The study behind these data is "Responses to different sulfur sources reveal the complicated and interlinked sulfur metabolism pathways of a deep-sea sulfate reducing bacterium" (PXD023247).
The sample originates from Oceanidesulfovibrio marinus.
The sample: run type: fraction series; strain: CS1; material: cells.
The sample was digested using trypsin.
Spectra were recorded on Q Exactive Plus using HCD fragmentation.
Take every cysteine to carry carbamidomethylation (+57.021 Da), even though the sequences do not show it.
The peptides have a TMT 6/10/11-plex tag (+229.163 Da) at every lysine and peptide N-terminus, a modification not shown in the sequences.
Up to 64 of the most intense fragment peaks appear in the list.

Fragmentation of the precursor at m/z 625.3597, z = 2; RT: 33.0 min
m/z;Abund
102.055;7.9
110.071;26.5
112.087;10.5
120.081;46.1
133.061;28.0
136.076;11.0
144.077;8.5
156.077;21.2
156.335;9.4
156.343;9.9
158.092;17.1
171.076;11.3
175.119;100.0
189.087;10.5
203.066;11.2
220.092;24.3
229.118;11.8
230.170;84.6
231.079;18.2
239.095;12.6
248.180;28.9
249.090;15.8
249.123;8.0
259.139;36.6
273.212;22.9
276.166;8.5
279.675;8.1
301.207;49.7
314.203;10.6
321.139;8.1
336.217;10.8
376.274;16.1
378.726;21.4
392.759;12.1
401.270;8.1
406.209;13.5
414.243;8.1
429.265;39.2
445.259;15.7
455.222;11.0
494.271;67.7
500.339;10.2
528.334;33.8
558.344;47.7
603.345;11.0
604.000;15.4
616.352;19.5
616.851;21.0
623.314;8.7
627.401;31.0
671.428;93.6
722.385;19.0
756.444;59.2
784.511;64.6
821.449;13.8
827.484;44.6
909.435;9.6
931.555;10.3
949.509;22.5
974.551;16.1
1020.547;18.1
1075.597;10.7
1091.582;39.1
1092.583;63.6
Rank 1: AQVVEAFTR, 99%
Elemental formula: C53[13C]4H93N14[15N]O16; Matched intensity: 53%; Cleavages seen: 8 of 8; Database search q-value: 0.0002; Residues whose order the peaks leave open: none
Interpreted peaks: 102.055 imm. E, 112.087 imm. R-NH3, 120.081 imm. F, 158.092 y1-NH3, 175.119 y1, 229.118 internal VE, 230.170 tag ion, 249.123 internal FT, 259.139 y2-NH3, 273.212 a1, 276.166 y2, 301.207 b1, 401.270 a2, 406.209 y3-NH3, 429.265 b2, 494.271 y4, 500.339 a3, 528.334 b3, 616.352 precursor-H2O++, 616.851 precursor-H2O++ iso1, 623.314 y5, 627.401 b4, 722.385 y6, 756.444 b5, 821.449 y7, 827.484 b6, 949.509 y8, 974.551 b7, 1075.597 b8